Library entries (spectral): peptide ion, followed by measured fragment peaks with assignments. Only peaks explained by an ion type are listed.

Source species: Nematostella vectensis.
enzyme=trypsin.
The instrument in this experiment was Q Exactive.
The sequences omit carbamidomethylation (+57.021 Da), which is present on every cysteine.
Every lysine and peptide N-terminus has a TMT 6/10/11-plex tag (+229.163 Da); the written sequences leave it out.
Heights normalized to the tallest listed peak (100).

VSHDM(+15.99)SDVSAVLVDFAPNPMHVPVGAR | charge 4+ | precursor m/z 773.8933
110.071 18 immonium H
120.081 48 immonium F
175.118 13 y(1)
184.107 9 PN-CO internal
185.164 14 VL-CO internal
209.139 5 HV-CO internal
212.102 33 PN internal
213.159 13 VL internal
215.102 6 DV internal
230.169 8 whole tag
235.107 8 DF-CO internal
237.133 6 HV internal
258.144 15 VSA internal
263.102 9 DF internal
303.176 6 y(3)
328.185 14 LVD internal
334.138 8 DFA internal
362.169 9 VDF internal
366.158 6 PMH internal
371.227 6 SAVL internal
416.269 8 b(2)
433.206 5 VDFA internal
465.224 5 PMHV internal
499.297 65 y(5)
525.332 11 a(3)
553.327 16 b(3)
577.254 5 PNPMH internal
598.365 24 y(6)
668.353 49 b(4)
676.321 9 PNPMHV internal
735.423 35 y(7)
751.391 9 b(5)-CH4SO
815.389 26 b(5)
866.462 7 y(8)
884.412 6 b(6)-H2O
902.422 11 b(6)
953.449 38 b(7)-CH4SO
963.516 57 y(9)
999.436 14 b(7)-H2O
1017.447 100 b(7)
1052.517 6 b(8)-CH4SO
1077.558 14 y(10)
1088.521 30 a(8)
1116.515 43 b(8)
1139.550 6 b(9)-CH4SO
1174.610 75 y(11)
1185.536 55 b(9)-H2O
1203.547 27 b(9)
1210.584 5 b(10)-CH4SO
1245.648 13 y(12)
1256.573 63 b(10)-H2O
1274.582 45 b(10)
1345.655 5 a(11)
1373.651 26 b(11)
1486.733 6 b(12)
1507.739 8 y(14)
Confidence: 0.99

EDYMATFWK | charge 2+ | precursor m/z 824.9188
120.079 7 immonium F
136.074 2 immonium Y
159.090 11 immonium W
230.167 100 whole tag
279.094 2 DY internal
331.213 20 a(1)
359.208 29 b(1)
376.271 60 y(1)
410.133 2 DYM internal
474.234 99 b(2)
562.348 48 y(2)
609.301 11 a(3)
637.295 37 b(3)
709.414 31 y(3)
740.339 12 a(4)
768.333 40 b(4)
792.451 2 y(4)-H2O
810.460 27 y(4)
811.375 7 a(5)
815.911 14 parent-H2O 2+
839.369 37 b(5)
881.496 25 y(5)
912.422 7 a(6)
922.406 20 b(6)-H2O
940.416 31 b(6)
1012.536 15 y(6)
1059.488 10 a(7)
1069.472 15 b(7)-H2O
1087.483 22 b(7)
1175.597 24 y(7)
1245.564 5 a(8)
1273.560 9 b(8)
1290.621 12 y(8)
Confidence: 0.99